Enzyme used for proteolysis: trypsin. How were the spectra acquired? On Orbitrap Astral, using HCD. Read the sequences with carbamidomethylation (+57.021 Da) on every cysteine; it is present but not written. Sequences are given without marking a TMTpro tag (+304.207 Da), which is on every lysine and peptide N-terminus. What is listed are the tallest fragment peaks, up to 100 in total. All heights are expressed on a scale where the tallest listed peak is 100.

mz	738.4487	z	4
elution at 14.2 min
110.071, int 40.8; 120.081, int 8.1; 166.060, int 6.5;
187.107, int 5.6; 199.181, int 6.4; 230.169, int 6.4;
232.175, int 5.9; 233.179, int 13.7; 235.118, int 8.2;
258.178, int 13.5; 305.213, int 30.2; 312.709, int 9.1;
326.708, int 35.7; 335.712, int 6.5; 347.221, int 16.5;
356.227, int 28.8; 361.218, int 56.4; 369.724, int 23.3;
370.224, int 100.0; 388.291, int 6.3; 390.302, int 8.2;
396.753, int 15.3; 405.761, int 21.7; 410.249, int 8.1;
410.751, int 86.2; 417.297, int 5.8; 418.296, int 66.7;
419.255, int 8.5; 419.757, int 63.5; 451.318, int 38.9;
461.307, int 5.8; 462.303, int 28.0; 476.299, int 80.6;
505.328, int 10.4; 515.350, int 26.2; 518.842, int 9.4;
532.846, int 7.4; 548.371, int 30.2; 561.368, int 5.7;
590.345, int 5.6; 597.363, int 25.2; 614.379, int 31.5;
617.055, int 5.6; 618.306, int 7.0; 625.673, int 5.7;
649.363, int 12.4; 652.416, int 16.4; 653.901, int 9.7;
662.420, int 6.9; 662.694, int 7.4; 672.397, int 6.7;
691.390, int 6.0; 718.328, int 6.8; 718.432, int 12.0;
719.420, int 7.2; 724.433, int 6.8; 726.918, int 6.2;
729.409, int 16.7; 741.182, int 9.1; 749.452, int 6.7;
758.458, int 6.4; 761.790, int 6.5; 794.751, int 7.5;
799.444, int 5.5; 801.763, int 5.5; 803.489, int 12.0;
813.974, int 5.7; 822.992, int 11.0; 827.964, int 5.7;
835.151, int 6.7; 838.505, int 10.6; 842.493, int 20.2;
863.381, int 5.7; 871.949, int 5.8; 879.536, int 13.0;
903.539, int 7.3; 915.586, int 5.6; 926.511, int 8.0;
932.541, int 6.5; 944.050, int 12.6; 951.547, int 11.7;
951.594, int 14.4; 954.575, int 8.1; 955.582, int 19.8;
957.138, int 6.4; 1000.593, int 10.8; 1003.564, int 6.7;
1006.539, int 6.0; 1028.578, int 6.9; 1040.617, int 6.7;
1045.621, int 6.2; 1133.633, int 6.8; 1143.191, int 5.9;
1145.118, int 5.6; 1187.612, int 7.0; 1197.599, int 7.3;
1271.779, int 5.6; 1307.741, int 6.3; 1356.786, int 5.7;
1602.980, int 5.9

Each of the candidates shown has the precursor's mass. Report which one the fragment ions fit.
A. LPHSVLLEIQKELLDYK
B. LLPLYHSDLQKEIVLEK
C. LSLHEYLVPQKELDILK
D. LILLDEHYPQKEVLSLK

A (LPHSVLLEIQKELLDYK).

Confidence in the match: near certain, 99%
Annotation:
* 110.07 = imm H
* 187.11 = int. SV
* 235.12 = int. PH
* 305.21 = cleaved tag
* 326.71 = b3++
* 361.22 = b4-H2O++
* 370.22 = b4++
* 390.30 = a1
* 410.75 = b5-H2O++
* 418.30 = b1
* 419.76 = b5++
* 451.32 = y1
* 476.30 = b6++
* 515.35 = b2
* 532.85 = b7++
* 561.37 = int. QK
* 597.36 = b8++
* 614.38 = y2
* 652.42 = b3
* 653.90 = b9++
* 729.41 = y3
* 803.49 = int. EIQK
* 813.97 = y8-H2O++
* 822.99 = y8++
* 838.51 = b5
* 842.49 = y4
* 879.54 = y9++
* 944.05 = y10++
* 951.59 = b6
* 955.58 = y5
* 1000.59 = y11++